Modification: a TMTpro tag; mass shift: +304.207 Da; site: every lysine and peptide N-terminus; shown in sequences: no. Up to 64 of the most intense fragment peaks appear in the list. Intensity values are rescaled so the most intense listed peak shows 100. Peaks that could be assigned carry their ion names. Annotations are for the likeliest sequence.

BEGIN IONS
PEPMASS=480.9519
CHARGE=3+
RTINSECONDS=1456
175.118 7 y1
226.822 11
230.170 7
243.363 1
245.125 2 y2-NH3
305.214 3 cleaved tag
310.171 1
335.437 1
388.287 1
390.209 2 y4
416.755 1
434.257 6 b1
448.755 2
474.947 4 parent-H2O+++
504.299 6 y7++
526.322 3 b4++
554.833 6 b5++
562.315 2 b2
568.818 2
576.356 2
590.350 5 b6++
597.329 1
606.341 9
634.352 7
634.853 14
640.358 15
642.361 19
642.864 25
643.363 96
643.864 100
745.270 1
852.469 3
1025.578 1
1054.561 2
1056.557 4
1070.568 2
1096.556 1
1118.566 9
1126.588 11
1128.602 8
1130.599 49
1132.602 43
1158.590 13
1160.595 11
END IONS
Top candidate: EQGKGASR
Match probability: 90%
Modified residues: only the fixed ones | Precursor error: -0.2 ppm | Matched intensity: 9% | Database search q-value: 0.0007

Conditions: Enzymatic digestion was performed using trypsin. Spectra were acquired on Orbitrap Fusion Lumos.